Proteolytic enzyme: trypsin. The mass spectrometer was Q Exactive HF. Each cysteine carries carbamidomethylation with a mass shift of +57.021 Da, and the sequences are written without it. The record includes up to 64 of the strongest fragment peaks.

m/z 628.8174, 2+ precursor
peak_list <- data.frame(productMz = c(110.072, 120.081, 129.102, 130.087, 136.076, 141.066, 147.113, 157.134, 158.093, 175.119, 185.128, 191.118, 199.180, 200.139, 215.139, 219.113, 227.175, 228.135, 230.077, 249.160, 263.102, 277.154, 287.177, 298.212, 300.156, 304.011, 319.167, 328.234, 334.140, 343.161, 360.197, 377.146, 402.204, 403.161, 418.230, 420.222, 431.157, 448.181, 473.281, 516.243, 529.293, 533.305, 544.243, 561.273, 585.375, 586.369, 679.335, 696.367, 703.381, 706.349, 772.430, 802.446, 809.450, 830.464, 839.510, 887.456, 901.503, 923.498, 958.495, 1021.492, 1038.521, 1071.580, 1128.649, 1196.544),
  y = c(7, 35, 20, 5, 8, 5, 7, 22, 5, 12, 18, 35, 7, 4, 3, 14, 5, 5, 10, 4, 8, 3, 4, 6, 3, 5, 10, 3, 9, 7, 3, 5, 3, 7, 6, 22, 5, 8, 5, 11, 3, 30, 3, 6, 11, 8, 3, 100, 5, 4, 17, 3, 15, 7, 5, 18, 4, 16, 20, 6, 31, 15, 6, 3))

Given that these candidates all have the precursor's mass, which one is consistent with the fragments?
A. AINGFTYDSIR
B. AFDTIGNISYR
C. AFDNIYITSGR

C
Ion types: b and y; matched: 2 for A, 5 for B and 10 for C.

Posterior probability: 0.99
Peaks accounted for: 175.119 -> y1 | 420.222 -> y4 | 533.305 -> y5 | 696.367 -> y6 | 809.450 -> y7 | 923.498 -> y8 | 1038.521 -> y9 | 219.113 -> b2 | 334.140 -> b3 | 448.181 -> b4 | 158.093 -> y1-17 | 679.335 -> y6-17 | 1021.492 -> y9-17 | 431.157 -> b4-17 | 544.243 -> b5-17 | 191.118 -> a2 | 200.139 -> NI-28 internal | 215.139 -> IT internal | 228.135 -> NI internal | 230.077 -> DN internal | 249.160 -> IY-28 internal | 263.102 -> FD internal | 277.154 -> IY internal | 343.161 -> DNI internal | 377.146 -> FDN internal | 120.081 -> immonium F | 136.076 -> immonium Y